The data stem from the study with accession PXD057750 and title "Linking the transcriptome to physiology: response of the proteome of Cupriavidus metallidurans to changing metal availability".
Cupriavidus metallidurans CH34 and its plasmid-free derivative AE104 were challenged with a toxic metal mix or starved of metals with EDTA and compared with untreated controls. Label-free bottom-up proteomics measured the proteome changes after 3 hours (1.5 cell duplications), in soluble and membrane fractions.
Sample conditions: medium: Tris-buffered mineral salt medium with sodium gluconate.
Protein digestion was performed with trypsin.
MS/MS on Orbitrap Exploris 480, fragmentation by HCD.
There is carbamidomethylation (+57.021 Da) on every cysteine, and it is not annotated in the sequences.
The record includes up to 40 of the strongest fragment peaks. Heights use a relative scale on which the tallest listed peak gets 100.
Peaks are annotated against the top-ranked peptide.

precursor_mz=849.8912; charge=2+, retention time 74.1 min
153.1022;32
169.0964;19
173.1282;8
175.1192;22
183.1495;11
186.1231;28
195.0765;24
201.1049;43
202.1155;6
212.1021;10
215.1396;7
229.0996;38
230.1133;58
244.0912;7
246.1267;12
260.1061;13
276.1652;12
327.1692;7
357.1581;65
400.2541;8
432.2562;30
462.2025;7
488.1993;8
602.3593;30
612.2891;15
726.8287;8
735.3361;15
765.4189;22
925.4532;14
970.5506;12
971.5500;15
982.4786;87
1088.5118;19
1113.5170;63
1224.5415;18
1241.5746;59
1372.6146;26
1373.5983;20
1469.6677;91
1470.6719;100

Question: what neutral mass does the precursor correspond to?
Take the m/z, subtract 1.00728, multiply what remains by 2, and you get 1697.768 Da.

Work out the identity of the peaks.
175.1192: y1; 276.1652: y2; 432.2562: y4; 602.3593: y6; 765.4189: y7; 925.4532: y8; 982.4786: y9; 1113.5170: y10; 1241.5746: y11; 1372.6146: y12; 1469.6677: y13; 735.3361: y13++; 230.1133: b2; 327.1692: b3; 1224.5415: y11-NH3; 612.2891: y11-H2O++; 726.8287: y13-NH3++; 212.1021: b2-H2O; 202.1155: a2; 201.1049: int PM-CO; 229.0996: int PM; 260.1061: int MQ; 357.1581: int QPM; 488.1993: int PMQM; 1470.6719: y13 isotope

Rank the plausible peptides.
TQPMQMGCYGIGVTR (near certain)

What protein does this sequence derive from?
Proline--tRNA ligase (proS, Q1LIQ4), residues 437 to 451.

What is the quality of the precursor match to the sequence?
The theoretical value, m/z 849.8917, yields a relative error of -0.5 ppm.